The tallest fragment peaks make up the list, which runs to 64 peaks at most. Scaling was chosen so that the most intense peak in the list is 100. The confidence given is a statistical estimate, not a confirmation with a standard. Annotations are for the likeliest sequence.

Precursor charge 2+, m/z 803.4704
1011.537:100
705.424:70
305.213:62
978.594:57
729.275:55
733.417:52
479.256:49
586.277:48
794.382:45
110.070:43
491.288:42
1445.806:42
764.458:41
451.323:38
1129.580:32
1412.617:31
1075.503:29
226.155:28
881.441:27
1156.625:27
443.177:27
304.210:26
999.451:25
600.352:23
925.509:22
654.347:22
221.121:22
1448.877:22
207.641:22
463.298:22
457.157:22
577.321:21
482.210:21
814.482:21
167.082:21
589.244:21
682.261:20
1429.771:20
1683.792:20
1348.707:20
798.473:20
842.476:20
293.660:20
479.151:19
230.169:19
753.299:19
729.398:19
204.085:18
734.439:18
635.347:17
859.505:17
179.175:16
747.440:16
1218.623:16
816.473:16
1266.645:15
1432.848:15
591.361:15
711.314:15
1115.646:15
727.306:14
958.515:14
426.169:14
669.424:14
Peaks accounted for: 110.070 -> immonium H; 305.213 -> intact tag; 451.323 -> y1; 463.298 -> a1; 491.288 -> b1; 600.352 -> a2; 729.398 -> b3; 747.440 -> y4-17; 764.458 -> y4; 814.482 -> a4; 842.476 -> b4; 978.594 -> y6; 1115.646 -> y7
Candidate: [+304.2071]-WHTLQANK[+304.2071]
Conf.: confident
Runners-up: -
Calculated mass: 1604.9284 Da
Mass error: -1.3 ppm
Intensity explained: 24%
Order not fixed by the main ion series: Q5-N7

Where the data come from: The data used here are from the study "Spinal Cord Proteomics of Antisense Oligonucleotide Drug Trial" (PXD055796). Sampled organism(s): Homo sapiens. The sample: run type: fraction series; material: spinal cord tissue; extract: high-pH reversed-phase peptide fraction; fraction: 23. Proteins were cut into peptides with trypsin. Mass spectrometer: Orbitrap Astral. Fragmentation method: HCD.